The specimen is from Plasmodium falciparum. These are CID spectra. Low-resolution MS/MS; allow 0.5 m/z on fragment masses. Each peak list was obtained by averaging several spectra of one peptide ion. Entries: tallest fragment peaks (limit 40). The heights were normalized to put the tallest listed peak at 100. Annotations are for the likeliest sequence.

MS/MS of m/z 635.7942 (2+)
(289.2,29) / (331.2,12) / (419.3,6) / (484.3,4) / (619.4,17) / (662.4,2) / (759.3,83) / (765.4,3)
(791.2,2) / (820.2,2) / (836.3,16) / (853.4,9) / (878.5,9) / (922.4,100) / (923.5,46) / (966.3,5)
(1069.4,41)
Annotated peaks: [(289.2, "y_2"), (759.3, "y_6"), (922.4, "y_7"), (1069.4, "y_8"), (853.4, "b_7"), (331.2, "b_3-H2O"), (836.3, "b_7-NH3"), (484.3, "a_4"), (923.5, "y_7 isotope")]
Candidate peptides: {"NSFYNNLENR": "almost certain, 99%"}
Modifications: none
Formula: C54H79N17O19
Monoisotopic mass: 1269.5738 Da
Residues the ladder does not order: N1-S2, N5-L7, N9-R10